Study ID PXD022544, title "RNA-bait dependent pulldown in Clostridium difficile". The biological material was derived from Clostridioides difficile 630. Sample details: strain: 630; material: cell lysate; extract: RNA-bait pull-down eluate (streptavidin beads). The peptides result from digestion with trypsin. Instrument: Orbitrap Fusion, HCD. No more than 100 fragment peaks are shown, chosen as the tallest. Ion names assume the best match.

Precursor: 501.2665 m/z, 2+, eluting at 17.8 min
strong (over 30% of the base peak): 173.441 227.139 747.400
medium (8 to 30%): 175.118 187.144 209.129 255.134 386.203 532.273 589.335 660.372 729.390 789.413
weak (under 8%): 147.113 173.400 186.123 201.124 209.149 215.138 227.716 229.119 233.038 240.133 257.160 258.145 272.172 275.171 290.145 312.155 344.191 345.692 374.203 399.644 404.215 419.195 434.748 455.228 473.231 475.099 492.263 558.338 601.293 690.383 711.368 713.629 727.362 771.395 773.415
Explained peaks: y1 at 147.113, y2 at 275.171, y3 at 404.215, y5 at 589.335, y6 at 690.383, y6 2+ at 345.692, y7 at 747.400, y7 2+ at 374.203, b2 at 255.134, b3 at 312.155, b7 at 727.362, y2-H2O at 257.160, y2-NH3 at 258.145, y3-H2O at 386.203, y7-H2O at 729.390, a2 at 227.139, parent-H2O 2+ at 492.263, int GK at 186.123, int GTGK at 344.191
Proposed peptide: (+26.02)-DLGTGKEQK
Match probability: 85%
Error: -0.5 ppm; Protein match: Chaperone protein DnaK (dnaK, Q182E8); Organism: Clostridioides difficile; Order not fixed by the main ion series: D1-L2, G5-K6